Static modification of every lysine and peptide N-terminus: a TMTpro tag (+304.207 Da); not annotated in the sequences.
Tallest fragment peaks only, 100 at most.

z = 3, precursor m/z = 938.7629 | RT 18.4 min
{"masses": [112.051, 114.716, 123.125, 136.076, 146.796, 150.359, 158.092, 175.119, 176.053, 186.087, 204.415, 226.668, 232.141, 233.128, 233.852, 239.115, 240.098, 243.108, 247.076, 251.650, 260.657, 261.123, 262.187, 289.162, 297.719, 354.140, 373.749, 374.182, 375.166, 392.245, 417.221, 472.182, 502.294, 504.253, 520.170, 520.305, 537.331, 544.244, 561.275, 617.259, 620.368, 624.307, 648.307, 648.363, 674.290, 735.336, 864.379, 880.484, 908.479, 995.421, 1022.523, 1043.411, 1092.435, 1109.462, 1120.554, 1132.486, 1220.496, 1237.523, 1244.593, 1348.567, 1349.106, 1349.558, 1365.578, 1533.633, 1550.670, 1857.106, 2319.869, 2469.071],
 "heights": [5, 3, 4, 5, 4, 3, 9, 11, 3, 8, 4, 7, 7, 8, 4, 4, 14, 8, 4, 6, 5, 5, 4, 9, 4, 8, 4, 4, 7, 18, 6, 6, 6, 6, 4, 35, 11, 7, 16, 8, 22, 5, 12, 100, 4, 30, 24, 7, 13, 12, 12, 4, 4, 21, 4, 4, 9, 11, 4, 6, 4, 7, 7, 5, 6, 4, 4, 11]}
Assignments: Y immonium 136.076 | y1-NH3 158.092 | y1 175.119 | internal QG 186.087 | y2 232.141 | internal PY-CO 233.128 | internal NQ 243.108 | internal PY 261.123 | y3 289.162 | internal PYN 375.166 | b1 392.245 | y4 417.221 | b2-H2O 502.294 | y5 504.253 | b2 520.305 | y6-NH3 544.244 | y6 561.275 | a3 620.368 | y7 648.307 | b3 648.363 | y13-H2O++ 674.290 | y8 735.336 | y9 864.379 | a5 880.484 | b5 908.479 | y10 995.421 | b6 1022.523 | y11-NH3 1092.435 | y11 1109.462 | y12-NH3 1220.496 | y12 1237.523 | y13 1365.578 | y15-NH3 1533.633 | y15 1550.670
Ranked matches:
- SQQPYNNQGQQQNMESSGSQGGR (0.99)
Chemical formula: C105[13C]7H177N37[15N]2O44S
Calculated monoisotopic mass: 2813.2708 Da
Share of listed intensity explained: 72%
Cleavages seen: 19 of 22
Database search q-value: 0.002
Measured neutral mass: 2813.267 Da
Peptide ends: one end was not made by the enzyme

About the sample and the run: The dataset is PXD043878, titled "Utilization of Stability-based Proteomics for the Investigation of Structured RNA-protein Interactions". Biological source: Homo sapiens. Experimental condition: strain: LNCaP; material: nuclear lysate. Proteins were digested with trypsin. Recorded with HCD fragmentation (instrument: Orbitrap Exploris 480).